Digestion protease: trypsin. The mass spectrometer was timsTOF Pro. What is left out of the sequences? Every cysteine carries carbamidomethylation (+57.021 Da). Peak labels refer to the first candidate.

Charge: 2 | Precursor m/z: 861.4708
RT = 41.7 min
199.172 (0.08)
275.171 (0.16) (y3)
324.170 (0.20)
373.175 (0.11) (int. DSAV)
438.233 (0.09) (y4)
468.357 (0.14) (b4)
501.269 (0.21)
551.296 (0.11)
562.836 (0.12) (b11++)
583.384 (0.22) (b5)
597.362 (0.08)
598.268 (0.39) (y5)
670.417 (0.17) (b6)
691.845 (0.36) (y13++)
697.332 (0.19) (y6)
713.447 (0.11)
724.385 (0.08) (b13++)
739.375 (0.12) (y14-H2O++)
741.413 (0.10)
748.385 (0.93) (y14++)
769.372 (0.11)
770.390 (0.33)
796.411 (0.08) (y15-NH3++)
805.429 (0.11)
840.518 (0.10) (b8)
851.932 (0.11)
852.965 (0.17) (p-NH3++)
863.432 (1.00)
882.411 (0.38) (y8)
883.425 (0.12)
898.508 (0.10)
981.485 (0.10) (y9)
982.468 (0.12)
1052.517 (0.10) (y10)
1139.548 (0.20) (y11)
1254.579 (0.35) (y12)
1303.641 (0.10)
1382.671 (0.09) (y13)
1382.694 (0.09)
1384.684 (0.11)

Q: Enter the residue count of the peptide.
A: 16 residues in total.

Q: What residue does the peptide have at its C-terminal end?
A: Lysine (K).

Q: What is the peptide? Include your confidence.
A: IIIKDSAVNAVCYGAK
Estimated probability: 0.99

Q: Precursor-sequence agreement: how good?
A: We calculate m/z 861.4664, so the error is +5.1 ppm.

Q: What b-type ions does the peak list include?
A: b4, b5, b6, b8, b11 and b13.

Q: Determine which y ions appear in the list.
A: y3, y4, y5, y6, y8, y9, y10, y11, y12, y13 and y14.

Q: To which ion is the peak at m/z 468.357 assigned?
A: Ion b4 is the peak at m/z 468.357: the first 4 residues (IIIK), charge 1+.